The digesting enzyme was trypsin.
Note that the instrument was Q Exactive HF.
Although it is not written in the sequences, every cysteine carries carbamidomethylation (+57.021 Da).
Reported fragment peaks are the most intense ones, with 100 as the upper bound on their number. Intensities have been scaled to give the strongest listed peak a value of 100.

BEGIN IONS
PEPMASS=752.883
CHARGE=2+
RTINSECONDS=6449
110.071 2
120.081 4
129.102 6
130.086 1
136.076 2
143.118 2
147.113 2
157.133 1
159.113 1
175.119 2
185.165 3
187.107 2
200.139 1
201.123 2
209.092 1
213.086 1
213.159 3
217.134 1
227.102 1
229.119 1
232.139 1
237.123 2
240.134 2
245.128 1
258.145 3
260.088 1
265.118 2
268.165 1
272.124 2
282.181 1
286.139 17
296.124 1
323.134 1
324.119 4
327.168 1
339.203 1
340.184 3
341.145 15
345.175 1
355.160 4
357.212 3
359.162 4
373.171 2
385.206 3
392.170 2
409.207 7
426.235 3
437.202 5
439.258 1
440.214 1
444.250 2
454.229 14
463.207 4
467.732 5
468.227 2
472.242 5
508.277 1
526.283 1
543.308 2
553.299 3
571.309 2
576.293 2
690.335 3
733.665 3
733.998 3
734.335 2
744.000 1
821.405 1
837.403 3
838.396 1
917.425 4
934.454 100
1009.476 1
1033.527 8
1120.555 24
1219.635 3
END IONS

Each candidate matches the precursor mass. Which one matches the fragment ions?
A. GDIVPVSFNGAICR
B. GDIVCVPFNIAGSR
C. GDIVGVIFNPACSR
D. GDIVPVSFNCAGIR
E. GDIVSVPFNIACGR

E; GDIVSVPFNIACGR.

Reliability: 0.99
Fragment assignments: 175.119 (y1) | 232.139 (y2) | 392.170 (y3) | 463.207 (y4) | 576.293 (y5) | 690.335 (y6) | 837.403 (y7) | 934.454 (y8) | 467.732 (y8²⁺) | 1033.527 (y9) | 1120.555 (y10) | 1219.635 (y11) | 286.139 (b3) | 385.206 (b4) | 472.242 (b5) | 571.309 (b6) | 917.425 (y8-NH3) | 454.229 (b5-H2O) | 553.299 (b6-H2O) | 258.145 (a3) | 357.212 (a4) | 159.113 (internal VS-CO) | 185.165 (internal IV-CO) | 187.107 (internal VS) | 201.123 (internal DI-CO) | 213.159 (internal IV) | 217.134 (internal PF-CO) | 229.119 (internal DI) | 245.128 (internal PF) | 120.081 (imm(F))